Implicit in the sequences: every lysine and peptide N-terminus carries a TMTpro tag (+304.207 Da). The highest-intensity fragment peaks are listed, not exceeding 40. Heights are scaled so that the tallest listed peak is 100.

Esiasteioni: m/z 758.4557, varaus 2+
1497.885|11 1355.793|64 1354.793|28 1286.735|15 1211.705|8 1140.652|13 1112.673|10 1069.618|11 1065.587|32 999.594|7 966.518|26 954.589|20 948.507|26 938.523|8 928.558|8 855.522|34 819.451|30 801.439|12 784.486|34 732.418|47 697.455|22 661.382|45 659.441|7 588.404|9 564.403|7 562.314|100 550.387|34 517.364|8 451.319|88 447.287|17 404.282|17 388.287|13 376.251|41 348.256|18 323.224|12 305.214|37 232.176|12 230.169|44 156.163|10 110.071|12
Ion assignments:
* 451.32 = y(1)
* 550.39 = y(2)
* 697.46 = y(3)
* 784.49 = y(4)
* 855.52 = y(5)
* 954.59 = y(6)
* 1069.62 = y(7)
* 1140.65 = y(8)
* 376.25 = b(1)
* 447.29 = b(2)
* 562.31 = b(3)
* 661.38 = b(4)
* 732.42 = b(5)
* 819.45 = b(6)
* 966.52 = b(7)
* 1065.59 = b(8)
* 801.44 = b(6)-H2O
* 948.51 = b(7)-H2O
* 348.26 = a(1)
* 938.52 = a(7)
* 305.21 = cleaved tag
Proposed peptide: AADVASFVK
Estimated confidence: 0.99
Modifications: only the fixed ones
Elemental formula: C57[13C]14H116N12[15N]4O19
Mass error: +1.0 ppm
Matched intensity: 70%
Bond coverage: 8 of 8
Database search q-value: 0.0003
Source protein: Dual specificity mitogen-activated protein kinase kinase 6 (Map2k6, P70236)
Location: 321-329
Organism: Mus musculus
Observed mass: 1514.897 Da
Order taken from the database: none

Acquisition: The biological source of the sample is Mus musculus. Conditions of this sample: strain: C57BL/6J; genotype: wild type; mixed in run: ages 6, 15, 24 and 30 months. Protein cleavage by trypsin. Acquisition was done on Orbitrap Fusion Lumos.